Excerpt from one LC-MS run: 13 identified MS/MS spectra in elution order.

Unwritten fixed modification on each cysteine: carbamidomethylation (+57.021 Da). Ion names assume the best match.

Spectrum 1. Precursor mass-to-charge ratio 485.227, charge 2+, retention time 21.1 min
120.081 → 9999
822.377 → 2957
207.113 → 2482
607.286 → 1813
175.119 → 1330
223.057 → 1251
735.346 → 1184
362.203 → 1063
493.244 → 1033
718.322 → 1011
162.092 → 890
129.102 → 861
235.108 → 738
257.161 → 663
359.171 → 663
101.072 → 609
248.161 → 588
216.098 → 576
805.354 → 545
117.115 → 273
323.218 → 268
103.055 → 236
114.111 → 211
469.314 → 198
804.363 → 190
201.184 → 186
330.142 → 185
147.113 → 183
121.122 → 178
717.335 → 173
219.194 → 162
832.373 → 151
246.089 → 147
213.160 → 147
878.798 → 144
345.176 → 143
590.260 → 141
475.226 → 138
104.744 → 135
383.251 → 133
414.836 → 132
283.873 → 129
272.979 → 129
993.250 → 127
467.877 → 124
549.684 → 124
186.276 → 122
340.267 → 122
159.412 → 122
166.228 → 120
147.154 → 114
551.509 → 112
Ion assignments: {"101.072": "immonium Q", "120.081": "immonium F", "129.102": "y1-H2O+", "147.113": "y1+", "207.113": "a2+", "216.098": "internal SQ", "235.108": "b2+", "246.089": "internal NM", "248.161": "y2+", "330.142": "internal SQN", "345.176": "y3-NH3+", "359.171": "y6-H2O++", "362.203": "y3+", "493.244": "y4+", "590.260": "y5-NH3+", "607.286": "y5+", "717.335": "y6-H2O+", "718.322": "y6-NH3+", "735.346": "y6+", "804.363": "y7-H2O+", "805.354": "y7-NH3+", "822.377": "y7+"}
Shortlist:
- FSQNMNTK, confident
Share of listed intensity explained: 77%
Cleavages seen: 7 of 7
Organism: Homo sapiens

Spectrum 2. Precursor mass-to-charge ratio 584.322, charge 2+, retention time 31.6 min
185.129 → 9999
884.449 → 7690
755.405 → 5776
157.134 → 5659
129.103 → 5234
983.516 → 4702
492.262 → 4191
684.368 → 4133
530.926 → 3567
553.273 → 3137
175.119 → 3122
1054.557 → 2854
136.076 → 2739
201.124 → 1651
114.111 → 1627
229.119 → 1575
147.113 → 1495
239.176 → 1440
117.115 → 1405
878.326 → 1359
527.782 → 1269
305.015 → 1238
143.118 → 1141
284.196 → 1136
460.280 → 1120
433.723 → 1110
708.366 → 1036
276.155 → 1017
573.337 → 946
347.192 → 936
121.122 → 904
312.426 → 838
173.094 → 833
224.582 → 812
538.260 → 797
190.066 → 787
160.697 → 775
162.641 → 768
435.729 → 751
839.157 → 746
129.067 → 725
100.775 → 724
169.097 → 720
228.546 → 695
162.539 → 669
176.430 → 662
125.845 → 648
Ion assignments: {"129.103": "y1-H2O+", "147.113": "y1+", "157.134": "a2+", "185.129": "b2+", "201.124": "internal VE-CO", "229.119": "internal VE", "276.155": "y2+", "284.196": "b3+", "347.192": "y3+", "433.723": "y8-H2O++", "460.280": "y4+", "492.262": "y9++", "527.782": "y10++", "684.368": "y6+", "708.366": "b7+", "755.405": "y7+", "884.449": "y8+", "983.516": "y9+", "1054.557": "y10+"}
Shortlist:
- IAVEASHLAEK, confident
Share of listed intensity explained: 64%
Cleavages seen: 9 of 10
Organism: Homo sapiens

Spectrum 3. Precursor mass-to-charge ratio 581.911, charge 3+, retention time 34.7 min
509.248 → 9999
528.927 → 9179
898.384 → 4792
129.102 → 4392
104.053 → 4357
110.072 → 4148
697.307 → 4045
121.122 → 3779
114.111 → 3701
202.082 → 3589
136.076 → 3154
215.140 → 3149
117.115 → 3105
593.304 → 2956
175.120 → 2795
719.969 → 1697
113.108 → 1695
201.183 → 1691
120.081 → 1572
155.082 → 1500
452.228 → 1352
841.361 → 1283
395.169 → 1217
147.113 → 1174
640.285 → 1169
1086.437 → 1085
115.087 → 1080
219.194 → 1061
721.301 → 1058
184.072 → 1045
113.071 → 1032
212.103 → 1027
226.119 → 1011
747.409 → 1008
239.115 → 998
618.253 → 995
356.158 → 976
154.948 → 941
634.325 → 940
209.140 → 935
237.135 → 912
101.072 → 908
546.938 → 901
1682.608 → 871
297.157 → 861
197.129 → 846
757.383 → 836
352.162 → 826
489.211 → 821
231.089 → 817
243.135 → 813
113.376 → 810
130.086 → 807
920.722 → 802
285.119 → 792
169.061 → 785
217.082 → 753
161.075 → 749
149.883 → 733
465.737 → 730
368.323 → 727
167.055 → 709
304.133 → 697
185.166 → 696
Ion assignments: {"104.053": "immonium M", "136.076": "immonium Y", "175.120": "y1+", "184.072": "b2-H2O+", "202.082": "b2+", "212.103": "internal PGG", "285.119": "b3-H2O+", "356.158": "internal PGGGS", "452.228": "y4+", "509.248": "y5+", "640.285": "y6+", "697.307": "y7+", "721.301": "y17++", "841.361": "y9+", "898.384": "y10+", "1086.437": "y12+"}
Shortlist:
- NSTPGGGSGMGGSGMGGYGR, confident
Share of listed intensity explained: 37%
Cleavages seen: 10 of 19
Organism: Homo sapiens

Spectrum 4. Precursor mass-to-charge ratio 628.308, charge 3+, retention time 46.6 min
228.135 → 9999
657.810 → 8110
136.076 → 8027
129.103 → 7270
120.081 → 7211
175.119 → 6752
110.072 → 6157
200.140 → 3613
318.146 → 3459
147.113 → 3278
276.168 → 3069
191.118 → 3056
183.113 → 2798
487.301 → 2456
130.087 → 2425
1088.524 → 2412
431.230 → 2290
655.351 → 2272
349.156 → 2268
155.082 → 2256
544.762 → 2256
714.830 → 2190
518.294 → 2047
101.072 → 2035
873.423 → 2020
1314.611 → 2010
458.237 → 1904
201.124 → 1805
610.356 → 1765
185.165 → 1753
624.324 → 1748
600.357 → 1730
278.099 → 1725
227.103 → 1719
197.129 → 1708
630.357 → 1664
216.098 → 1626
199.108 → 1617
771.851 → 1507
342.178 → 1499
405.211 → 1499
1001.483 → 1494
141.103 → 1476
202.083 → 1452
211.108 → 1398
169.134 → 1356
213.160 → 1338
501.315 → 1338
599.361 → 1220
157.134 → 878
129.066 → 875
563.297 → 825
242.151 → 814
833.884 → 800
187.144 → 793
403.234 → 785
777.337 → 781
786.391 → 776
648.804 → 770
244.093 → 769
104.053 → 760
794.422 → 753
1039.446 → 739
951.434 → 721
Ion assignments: {"101.072": "immonium Q", "104.053": "immonium M", "110.072": "immonium H", "175.119": "y1+", "199.108": "internal PE-CO", "200.140": "a2+", "211.108": "b2-NH3+", "216.098": "internal SQ", "227.103": "internal PE", "228.135": "b2+", "276.168": "y2+", "342.178": "internal NLN", "405.211": "y3+", "518.294": "y4+", "544.762": "y9++", "648.804": "y11-H2O++", "655.351": "y5+", "657.810": "y11++", "714.830": "y12++", "771.851": "y13++", "786.391": "y6+", "873.423": "y7+", "1001.483": "y8+", "1088.524": "y9+", "1314.611": "y11+"}
Shortlist:
- INLNNPESQSMHLETR, confident
Share of listed intensity explained: 46%
Cleavages seen: 13 of 15
Organism: Homo sapiens

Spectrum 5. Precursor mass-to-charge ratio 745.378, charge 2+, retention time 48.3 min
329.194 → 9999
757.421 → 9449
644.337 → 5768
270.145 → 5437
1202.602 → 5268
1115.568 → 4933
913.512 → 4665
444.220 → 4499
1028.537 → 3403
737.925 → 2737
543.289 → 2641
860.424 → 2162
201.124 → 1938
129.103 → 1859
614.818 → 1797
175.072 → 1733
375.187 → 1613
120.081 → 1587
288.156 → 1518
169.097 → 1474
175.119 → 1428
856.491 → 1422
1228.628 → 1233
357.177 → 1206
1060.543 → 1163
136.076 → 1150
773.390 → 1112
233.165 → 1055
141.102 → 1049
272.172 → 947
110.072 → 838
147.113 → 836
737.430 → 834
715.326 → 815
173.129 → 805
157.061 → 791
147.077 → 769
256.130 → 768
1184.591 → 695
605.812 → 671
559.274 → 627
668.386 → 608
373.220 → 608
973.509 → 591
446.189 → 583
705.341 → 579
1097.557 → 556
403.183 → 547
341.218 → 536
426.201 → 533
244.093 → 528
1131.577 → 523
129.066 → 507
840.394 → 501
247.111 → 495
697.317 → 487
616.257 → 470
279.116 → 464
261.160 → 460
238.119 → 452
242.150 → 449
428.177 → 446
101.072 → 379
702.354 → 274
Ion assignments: {"147.077": "a2+", "157.061": "b2-H2O+", "173.129": "internal SL-CO", "175.072": "b2+", "175.119": "y1+", "201.124": "internal SL", "270.145": "b3-H2O+", "272.172": "y2+", "288.156": "b3+", "329.194": "y3+", "357.177": "b4-H2O+", "375.187": "b4+", "403.183": "internal LSSD", "444.220": "y4+", "543.289": "y5+", "616.257": "b7-H2O+", "644.337": "y6+", "715.326": "b8-H2O+", "757.421": "y7+", "856.491": "y8+", "913.512": "y9+", "1028.537": "y10+", "1097.557": "y11-H2O+", "1115.568": "y11+", "1184.591": "y12-H2O+", "1202.602": "y12+"}
Shortlist:
- SSLSSDGVLTVN(deam)GPR, confident
Share of listed intensity explained: 69%
Cleavages seen: 13 of 14
Organism: Homo sapiens

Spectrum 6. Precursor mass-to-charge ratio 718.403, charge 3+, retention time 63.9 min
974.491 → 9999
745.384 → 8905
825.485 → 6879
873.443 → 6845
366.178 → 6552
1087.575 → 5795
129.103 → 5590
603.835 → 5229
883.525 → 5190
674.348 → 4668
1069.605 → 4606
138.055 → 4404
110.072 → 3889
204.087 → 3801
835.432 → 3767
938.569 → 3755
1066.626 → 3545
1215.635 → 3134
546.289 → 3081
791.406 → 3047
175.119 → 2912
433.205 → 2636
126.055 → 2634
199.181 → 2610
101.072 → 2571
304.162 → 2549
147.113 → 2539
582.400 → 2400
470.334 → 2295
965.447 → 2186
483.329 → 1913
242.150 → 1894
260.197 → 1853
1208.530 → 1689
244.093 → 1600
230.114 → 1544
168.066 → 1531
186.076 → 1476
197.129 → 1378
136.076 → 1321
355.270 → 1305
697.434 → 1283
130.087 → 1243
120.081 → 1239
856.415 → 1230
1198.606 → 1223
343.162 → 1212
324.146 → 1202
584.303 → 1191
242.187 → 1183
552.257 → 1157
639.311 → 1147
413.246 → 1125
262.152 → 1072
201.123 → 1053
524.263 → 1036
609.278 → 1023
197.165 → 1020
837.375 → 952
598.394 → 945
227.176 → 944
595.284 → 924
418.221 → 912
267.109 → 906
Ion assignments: {"101.072": "immonium Q", "175.119": "y1+", "199.181": "internal II-CO", "227.176": "internal II", "230.114": "internal TQ", "242.150": "internal QI", "242.187": "b2+", "244.093": "internal DQ", "304.162": "y2+", "343.162": "internal VDQ", "355.270": "b3+", "413.246": "b8++", "433.205": "y3+", "483.329": "b5+", "546.289": "y4+", "582.400": "b6+", "674.348": "y5+", "745.384": "y6+", "825.485": "b8+", "856.415": "y7-NH3+", "873.443": "y7+", "938.569": "b9+", "974.491": "y8+", "1066.626": "b10+", "1087.575": "y9+", "1198.606": "y10-NH3+", "1215.635": "y10+"}
Shortlist:
- KIIGAVDQIQLTQAQLEER, confident
Share of listed intensity explained: 51%
Cleavages seen: 15 of 18
Organism: Homo sapiens

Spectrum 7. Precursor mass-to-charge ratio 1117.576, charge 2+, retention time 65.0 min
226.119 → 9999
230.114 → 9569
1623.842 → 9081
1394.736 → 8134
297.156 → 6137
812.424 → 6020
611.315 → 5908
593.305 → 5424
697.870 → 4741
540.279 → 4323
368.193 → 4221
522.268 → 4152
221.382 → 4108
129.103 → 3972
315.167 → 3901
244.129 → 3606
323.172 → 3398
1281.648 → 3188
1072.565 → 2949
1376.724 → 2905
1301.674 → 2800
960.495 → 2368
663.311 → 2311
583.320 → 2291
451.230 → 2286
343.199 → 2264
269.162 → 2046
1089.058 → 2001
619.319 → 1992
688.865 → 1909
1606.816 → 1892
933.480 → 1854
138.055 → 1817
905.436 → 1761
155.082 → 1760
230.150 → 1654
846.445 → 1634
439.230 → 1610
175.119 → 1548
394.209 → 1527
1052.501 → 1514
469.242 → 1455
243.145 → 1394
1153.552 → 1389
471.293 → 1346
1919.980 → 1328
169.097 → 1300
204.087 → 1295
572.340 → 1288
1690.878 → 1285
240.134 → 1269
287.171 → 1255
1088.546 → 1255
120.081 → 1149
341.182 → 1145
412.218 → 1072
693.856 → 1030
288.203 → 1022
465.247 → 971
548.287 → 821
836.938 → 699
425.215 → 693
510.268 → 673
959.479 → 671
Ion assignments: {"120.081": "immonium F", "155.082": "b2-H2O+", "169.097": "internal AP", "226.119": "b3-H2O+", "230.114": "y2+", "230.150": "internal TK", "240.134": "internal AAP", "244.129": "b3+", "287.171": "a4+", "297.156": "b4-H2O+", "315.167": "b4+", "323.172": "internal PPQ", "341.182": "internal TAAP", "343.199": "y3+", "394.209": "b5-H2O+", "412.218": "b5+", "451.230": "internal PQPQ", "465.247": "b6-H2O+", "471.293": "y4+", "522.268": "b7-H2O+", "540.279": "b7+", "548.287": "internal PPQPQ", "572.340": "y5+", "583.320": "a8+", "593.305": "b8-H2O+", "611.315": "b8+", "663.311": "internal PPQPQD", "812.424": "y14++", "933.480": "b11+", "960.495": "y18++", "1301.674": "y11+", "1606.816": "y14-NH3+", "1623.842": "y14+", "1919.980": "y18+"}
Shortlist:
- ATAAPAGAPPQPQDLEFTKLPN, probable
Share of listed intensity explained: 62%
Cleavages seen: 10 of 21
Organism: Homo sapiens

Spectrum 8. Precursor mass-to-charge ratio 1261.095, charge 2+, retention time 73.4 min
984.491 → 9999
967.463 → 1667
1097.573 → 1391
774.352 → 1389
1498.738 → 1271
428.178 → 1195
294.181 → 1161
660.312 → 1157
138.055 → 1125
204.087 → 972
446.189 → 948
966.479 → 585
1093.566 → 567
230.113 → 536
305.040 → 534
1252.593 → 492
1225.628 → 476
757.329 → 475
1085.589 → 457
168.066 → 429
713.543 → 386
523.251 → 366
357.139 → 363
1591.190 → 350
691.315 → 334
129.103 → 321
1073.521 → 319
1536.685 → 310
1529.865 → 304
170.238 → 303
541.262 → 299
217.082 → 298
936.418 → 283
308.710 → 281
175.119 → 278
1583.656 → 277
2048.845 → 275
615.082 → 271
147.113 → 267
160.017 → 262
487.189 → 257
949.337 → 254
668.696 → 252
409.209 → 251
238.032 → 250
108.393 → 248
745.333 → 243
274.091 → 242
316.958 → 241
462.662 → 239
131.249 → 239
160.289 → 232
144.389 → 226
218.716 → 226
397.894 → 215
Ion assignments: {"129.103": "y1-H2O+", "147.113": "y1+", "217.082": "b2+", "230.113": "internal TGA", "294.181": "y2+", "357.139": "b4-H2O+", "409.209": "y3+", "428.178": "b5-H2O+", "446.189": "b5+", "523.251": "y4+", "541.262": "b6-H2O+", "660.312": "y5+", "691.315": "internal PINHND", "745.333": "b8+", "757.329": "y6-NH3+", "774.352": "y6+", "966.479": "y8-H2O+", "967.463": "y8-NH3+", "984.491": "y8+", "1073.521": "y18++", "1097.573": "y9+", "1225.628": "y10+", "1498.738": "y12+", "1536.685": "b14+"}
Shortlist:
- SETGALGENYSWQIPINHNDFK selected as M+1, probable
Share of listed intensity explained: 70%
Cleavages seen: 14 of 21
Organism: Homo sapiens

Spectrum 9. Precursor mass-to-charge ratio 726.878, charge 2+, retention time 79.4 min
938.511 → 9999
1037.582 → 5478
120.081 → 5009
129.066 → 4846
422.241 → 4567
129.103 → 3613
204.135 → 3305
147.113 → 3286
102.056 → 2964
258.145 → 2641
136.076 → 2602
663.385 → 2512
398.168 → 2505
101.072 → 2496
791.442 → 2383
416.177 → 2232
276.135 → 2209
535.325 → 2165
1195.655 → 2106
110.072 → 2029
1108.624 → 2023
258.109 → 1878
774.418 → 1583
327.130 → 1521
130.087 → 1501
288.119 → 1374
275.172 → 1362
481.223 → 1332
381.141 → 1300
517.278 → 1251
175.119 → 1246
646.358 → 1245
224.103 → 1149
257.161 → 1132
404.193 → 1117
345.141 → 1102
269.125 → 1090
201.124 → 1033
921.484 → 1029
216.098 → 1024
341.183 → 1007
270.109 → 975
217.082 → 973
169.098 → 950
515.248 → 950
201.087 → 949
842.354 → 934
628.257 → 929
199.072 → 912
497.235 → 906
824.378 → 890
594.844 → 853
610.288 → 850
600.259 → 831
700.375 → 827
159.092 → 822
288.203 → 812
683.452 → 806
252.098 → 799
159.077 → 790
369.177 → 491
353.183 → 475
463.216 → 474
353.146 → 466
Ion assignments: {"101.072": "a2+", "102.056": "immonium E", "120.081": "immonium F", "129.066": "b2+", "129.103": "y1-H2O+", "130.087": "y1-NH3+", "147.113": "y1+", "159.077": "internal SA", "199.072": "internal ES-H2O", "201.087": "internal AE", "217.082": "internal ES", "257.161": "y2-H2O+", "258.109": "b3+", "258.145": "y2-NH3+", "270.109": "internal AES-H2O", "275.172": "y2+", "276.135": "internal FQ", "288.119": "internal AES", "327.130": "b4-H2O+", "345.141": "b4+", "398.168": "b5-H2O+", "404.193": "internal FQQ", "416.177": "b5+", "422.241": "y3+", "497.235": "b6-H2O+", "515.248": "b6+", "517.278": "internal FQQL", "535.325": "y4+", "646.358": "y5-NH3+", "663.385": "y5+", "774.418": "y6-NH3+", "791.442": "y6+", "921.484": "y7-NH3+", "938.511": "y7+", "1037.582": "y8+", "1108.624": "y9+", "1195.655": "y10+"}
Shortlist:
- GAESAVFQQLFQK, confident
Share of listed intensity explained: 74%
Cleavages seen: 11 of 12
Organism: Homo sapiens

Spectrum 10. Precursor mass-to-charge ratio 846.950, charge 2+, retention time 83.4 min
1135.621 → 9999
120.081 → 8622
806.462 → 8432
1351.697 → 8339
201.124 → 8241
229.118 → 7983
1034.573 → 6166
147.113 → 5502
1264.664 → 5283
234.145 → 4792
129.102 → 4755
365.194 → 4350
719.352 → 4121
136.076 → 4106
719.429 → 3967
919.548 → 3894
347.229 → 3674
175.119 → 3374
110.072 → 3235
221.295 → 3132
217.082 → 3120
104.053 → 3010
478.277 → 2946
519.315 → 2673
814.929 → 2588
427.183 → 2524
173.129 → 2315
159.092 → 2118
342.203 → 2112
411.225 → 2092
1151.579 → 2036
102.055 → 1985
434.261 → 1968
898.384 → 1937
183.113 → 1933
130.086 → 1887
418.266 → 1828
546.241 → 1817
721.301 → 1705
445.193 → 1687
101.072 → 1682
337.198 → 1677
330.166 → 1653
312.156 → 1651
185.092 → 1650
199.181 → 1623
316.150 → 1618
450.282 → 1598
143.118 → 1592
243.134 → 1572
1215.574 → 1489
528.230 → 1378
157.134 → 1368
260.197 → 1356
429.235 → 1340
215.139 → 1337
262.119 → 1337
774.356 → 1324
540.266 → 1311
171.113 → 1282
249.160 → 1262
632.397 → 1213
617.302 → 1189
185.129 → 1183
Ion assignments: {"102.055": "immonium E", "129.102": "y1-H2O+", "130.086": "y1-NH3+", "147.113": "y1+", "201.124": "a2+", "215.139": "internal LT", "217.082": "internal SE", "229.118": "b2+", "260.197": "y2+", "312.156": "internal ISE-H2O", "316.150": "internal DIS", "330.166": "internal ISE", "342.203": "b3+", "347.229": "y3+", "411.225": "b4-H2O+", "418.266": "y4+", "429.235": "b4+", "445.193": "internal DISE", "519.315": "y5+", "540.266": "b5-H2O+", "632.397": "y6+", "719.429": "y7+", "774.356": "b7+", "806.462": "y8+", "919.548": "y9+", "1034.573": "y10+", "1135.621": "y11+", "1264.664": "y12+", "1351.697": "y13+"}
Shortlist:
- LDISETDLSSLTASIK, confident
Share of listed intensity explained: 56%
Cleavages seen: 14 of 15
Organism: Homo sapiens

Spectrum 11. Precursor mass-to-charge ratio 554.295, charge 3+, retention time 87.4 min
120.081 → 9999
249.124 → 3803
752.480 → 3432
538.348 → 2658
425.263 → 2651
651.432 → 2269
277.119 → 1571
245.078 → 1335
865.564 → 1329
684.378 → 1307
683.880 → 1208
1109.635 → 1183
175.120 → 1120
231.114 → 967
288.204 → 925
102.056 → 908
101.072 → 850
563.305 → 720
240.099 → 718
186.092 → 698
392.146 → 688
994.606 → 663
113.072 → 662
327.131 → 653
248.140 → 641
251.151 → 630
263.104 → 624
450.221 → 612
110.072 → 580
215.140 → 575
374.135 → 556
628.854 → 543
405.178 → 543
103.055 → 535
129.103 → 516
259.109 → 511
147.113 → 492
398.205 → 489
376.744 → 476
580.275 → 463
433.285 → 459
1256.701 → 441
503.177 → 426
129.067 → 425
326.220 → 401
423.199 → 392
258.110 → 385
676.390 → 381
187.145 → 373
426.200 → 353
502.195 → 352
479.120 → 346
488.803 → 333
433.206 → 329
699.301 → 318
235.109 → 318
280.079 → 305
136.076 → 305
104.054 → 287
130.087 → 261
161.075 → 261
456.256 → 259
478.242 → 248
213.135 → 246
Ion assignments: {"101.072": "immonium Q", "102.056": "immonium E", "110.072": "immonium H", "120.081": "immonium F", "175.120": "y1+", "187.145": "internal LT-CO", "213.135": "y3++", "215.140": "internal LT", "235.109": "internal FD-CO", "240.099": "internal EQ-H2O", "245.078": "internal DE", "249.124": "a2+", "251.151": "internal LH", "258.110": "internal EQ", "259.109": "b2-H2O+", "263.104": "internal FD", "277.119": "b2+", "288.204": "y2+", "326.220": "y5++", "374.135": "internal FDE-H2O", "376.744": "y6++", "392.146": "internal FDE", "405.178": "b3+", "425.263": "y3+", "433.285": "y7++", "488.803": "y8-H2O++", "538.348": "y4+", "628.854": "y10++", "651.432": "y5+", "683.880": "y11-H2O++", "684.378": "y11-NH3++", "752.480": "y6+", "865.564": "y7+", "994.606": "y8+", "1109.635": "y9+", "1256.701": "y10+"}
Shortlist:
- FEQFDELTLLHLR, confident
Share of listed intensity explained: 79%
Cleavages seen: 11 of 12
Organism: Homo sapiens

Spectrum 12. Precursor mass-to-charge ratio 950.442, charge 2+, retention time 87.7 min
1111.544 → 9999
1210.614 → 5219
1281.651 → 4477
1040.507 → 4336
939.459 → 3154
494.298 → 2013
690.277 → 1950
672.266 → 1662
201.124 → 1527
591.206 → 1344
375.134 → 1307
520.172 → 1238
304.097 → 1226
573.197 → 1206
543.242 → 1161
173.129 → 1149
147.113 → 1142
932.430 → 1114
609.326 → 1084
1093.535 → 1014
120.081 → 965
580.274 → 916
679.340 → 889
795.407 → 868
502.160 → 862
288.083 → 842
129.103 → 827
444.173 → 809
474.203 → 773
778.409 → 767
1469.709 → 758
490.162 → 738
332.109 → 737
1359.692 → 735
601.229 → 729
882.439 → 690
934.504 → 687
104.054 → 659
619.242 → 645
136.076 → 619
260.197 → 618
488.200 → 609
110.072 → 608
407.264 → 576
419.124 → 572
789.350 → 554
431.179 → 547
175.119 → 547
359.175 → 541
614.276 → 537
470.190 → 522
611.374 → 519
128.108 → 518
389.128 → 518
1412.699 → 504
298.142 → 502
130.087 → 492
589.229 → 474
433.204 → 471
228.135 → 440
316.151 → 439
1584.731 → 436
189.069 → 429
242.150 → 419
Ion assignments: {"104.054": "immonium M", "120.081": "immonium F", "129.103": "y1-H2O+", "130.087": "y1-NH3+", "147.113": "y1+", "173.129": "a2+", "189.069": "internal GM", "201.124": "b2+", "242.150": "internal AVA", "260.197": "y2+", "288.083": "internal DDG", "298.142": "b3-H2O+", "304.097": "internal DGM", "316.151": "b3+", "332.109": "internal TDD", "359.175": "internal GMAV", "375.134": "internal DGMA", "389.128": "internal TDDG", "407.264": "y3+", "419.124": "internal DDGM", "431.179": "b4+", "470.190": "b5-H2O+", "488.200": "b5+", "494.298": "y4+", "601.229": "b6-H2O+", "609.326": "y5+", "619.242": "b6+", "672.266": "b7-H2O+", "690.277": "b7+", "789.350": "b8+", "795.407": "y6+", "882.439": "y7+", "939.459": "y8+", "1040.507": "y9+", "1093.535": "y10-H2O+", "1111.544": "y10+", "1210.614": "y11+", "1281.651": "y12+", "1412.699": "y13+", "1469.709": "y14+", "1584.731": "y15+"}
Shortlist:
- VTDDGMAVATGSWDSFLK, confident
Share of listed intensity explained: 76%
Cleavages seen: 16 of 17

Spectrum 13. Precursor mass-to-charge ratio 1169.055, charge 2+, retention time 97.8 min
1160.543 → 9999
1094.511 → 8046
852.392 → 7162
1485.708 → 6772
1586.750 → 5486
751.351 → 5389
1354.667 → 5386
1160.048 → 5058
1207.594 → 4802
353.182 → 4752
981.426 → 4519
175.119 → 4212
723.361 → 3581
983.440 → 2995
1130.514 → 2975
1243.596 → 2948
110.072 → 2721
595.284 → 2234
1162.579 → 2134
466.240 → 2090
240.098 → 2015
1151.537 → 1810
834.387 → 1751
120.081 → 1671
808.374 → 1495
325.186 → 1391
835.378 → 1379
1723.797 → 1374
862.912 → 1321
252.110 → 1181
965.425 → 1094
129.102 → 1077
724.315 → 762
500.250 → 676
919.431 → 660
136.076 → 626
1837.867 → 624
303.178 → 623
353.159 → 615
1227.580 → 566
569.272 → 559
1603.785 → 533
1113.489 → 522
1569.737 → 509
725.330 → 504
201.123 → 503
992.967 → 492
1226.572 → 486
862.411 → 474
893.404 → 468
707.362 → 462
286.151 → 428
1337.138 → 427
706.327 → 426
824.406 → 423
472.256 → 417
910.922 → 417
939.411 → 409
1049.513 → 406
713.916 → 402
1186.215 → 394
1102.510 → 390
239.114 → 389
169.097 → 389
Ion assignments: {"110.072": "immonium H", "120.081": "immonium F", "136.076": "immonium Y", "175.119": "y1+", "239.114": "internal HT", "240.098": "b2+", "252.110": "internal NH", "286.151": "y2-NH3+", "303.178": "y2+", "325.186": "a3+", "353.159": "internal NHT", "353.182": "b3+", "466.240": "y3+", "472.256": "a4+", "500.250": "b4+", "595.284": "y4+", "723.361": "a6+", "751.351": "b6+", "824.406": "a7+", "834.387": "b7-H2O+", "835.378": "b7-NH3+", "852.392": "b7+", "862.411": "y13++", "862.912": "b14-H2O++", "910.922": "y14-NH3++", "919.431": "y14++", "965.425": "b8-H2O+", "981.426": "y7+", "983.440": "b8+", "992.967": "y15++", "1049.513": "y16++", "1094.511": "y8+", "1102.510": "a9+", "1113.489": "b9-NH3+", "1130.514": "b9+", "1160.048": "prec-H2O++", "1160.543": "prec-NH3++", "1207.594": "y9+", "1226.572": "b10-NH3+", "1227.580": "b10-NH3+ M+1", "1243.596": "b10+", "1354.667": "y10+", "1485.708": "b12+", "1569.737": "y12-NH3+", "1586.750": "y12+", "1723.797": "y13+", "1837.867": "y14+"}
Shortlist:
- (pyro)-QQLFNHTMFILEQEEYQR, confident
Share of listed intensity explained: 90%
Cleavages seen: 15 of 17

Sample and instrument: The biological material was derived from Homo sapiens. Recorded for this sample: material: kidney tissue; method: LC-MS/MS, Q Exactive HF. Fragmentation method: HCD.